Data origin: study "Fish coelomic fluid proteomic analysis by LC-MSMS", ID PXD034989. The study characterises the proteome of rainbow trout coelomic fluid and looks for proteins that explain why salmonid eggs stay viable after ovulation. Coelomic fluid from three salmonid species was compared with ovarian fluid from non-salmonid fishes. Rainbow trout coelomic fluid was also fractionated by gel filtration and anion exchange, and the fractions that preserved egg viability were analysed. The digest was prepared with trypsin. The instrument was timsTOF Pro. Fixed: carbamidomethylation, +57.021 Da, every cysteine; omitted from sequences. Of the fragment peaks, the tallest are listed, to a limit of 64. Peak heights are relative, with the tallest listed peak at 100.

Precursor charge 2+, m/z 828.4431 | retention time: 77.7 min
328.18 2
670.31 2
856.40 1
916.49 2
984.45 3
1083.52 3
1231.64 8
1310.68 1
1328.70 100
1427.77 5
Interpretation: VEVPPAFQEWQVVK (0.90)
Modifications: none; Chemical formula: C79H118N18O21; Mass error: -0.1 ppm; Order not fixed by the main ion series: V1-E2, P5-F7, Q8-K14
Peak identities: 1328.70: y11, 1231.64: y10, 1427.77: y12, 916.49: y7, 670.31: PPAFQE internal, 328.18: b3, 1310.68: y11-H2O